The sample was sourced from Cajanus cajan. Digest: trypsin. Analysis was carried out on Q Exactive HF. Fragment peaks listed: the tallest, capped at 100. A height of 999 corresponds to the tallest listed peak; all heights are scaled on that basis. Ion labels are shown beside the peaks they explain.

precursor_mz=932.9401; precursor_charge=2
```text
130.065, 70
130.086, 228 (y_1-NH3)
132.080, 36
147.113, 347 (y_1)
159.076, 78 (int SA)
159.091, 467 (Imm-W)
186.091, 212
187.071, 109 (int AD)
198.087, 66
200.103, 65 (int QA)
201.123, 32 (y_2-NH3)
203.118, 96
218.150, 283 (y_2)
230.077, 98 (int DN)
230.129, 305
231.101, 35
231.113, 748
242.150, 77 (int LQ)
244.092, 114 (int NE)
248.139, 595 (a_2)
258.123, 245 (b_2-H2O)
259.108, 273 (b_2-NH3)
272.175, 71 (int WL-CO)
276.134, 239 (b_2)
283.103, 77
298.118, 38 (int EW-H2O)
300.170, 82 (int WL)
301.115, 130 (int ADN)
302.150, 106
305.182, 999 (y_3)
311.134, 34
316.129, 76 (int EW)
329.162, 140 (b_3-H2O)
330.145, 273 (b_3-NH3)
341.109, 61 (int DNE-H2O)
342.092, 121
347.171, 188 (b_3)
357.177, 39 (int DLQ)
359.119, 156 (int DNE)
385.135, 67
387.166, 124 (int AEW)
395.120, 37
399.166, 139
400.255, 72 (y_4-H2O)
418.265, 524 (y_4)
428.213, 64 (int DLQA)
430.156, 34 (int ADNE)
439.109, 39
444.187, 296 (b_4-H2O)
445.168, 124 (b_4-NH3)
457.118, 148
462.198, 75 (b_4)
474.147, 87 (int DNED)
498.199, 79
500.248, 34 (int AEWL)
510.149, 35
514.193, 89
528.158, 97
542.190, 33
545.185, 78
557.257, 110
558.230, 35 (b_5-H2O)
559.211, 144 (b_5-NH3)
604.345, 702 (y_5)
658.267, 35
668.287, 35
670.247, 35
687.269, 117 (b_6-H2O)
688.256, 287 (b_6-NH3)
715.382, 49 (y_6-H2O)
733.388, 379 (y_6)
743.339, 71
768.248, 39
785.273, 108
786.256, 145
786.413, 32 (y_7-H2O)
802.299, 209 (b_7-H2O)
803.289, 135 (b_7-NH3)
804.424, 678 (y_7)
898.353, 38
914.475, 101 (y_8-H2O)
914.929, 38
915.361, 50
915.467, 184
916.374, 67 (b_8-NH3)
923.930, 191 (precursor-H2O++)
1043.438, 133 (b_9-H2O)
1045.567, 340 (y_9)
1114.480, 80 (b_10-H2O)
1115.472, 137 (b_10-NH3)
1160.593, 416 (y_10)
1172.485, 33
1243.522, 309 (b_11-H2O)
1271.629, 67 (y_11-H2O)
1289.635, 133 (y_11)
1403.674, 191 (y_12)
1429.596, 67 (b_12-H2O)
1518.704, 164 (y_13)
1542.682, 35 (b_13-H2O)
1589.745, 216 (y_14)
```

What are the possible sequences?
QFADNEDLQAEWLSAK (99%)

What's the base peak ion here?
It is y_3 at m/z 305.182: the last 3 residues (SAK), charge 1+.